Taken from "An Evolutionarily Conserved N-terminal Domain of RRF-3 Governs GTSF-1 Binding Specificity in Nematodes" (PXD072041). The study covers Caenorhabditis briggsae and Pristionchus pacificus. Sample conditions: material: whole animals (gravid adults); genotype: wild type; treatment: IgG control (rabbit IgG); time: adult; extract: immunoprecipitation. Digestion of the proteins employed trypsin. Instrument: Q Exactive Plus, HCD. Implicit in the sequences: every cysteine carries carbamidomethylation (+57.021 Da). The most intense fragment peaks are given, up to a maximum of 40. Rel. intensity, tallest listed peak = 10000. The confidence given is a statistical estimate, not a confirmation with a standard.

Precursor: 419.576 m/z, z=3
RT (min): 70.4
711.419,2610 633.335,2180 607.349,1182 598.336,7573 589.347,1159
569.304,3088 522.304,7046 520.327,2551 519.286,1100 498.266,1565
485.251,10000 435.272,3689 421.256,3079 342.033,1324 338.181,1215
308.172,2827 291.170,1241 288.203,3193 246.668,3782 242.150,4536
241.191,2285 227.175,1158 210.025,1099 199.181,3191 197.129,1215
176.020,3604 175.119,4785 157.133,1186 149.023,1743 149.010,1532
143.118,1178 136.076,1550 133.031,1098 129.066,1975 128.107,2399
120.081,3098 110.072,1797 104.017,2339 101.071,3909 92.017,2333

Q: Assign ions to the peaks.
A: imm(Q) = 101.071, imm(H) = 110.072, imm(F) = 120.081, a2 = 143.118, y1 = 175.119, y2 = 288.203, b3 = 308.172, b4 = 421.256, y3 = 435.272, b5 = 520.327, y4 = 522.304, b6-H2O = 589.347, y5-NH3 = 633.335

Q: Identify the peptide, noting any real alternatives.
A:
1) GLHLVSQSFIR (prob. 99%)

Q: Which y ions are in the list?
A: y1, y2, y3 and y4.

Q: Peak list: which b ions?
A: b3, b4 and b5.

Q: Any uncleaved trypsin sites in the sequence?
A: Zero missed sites.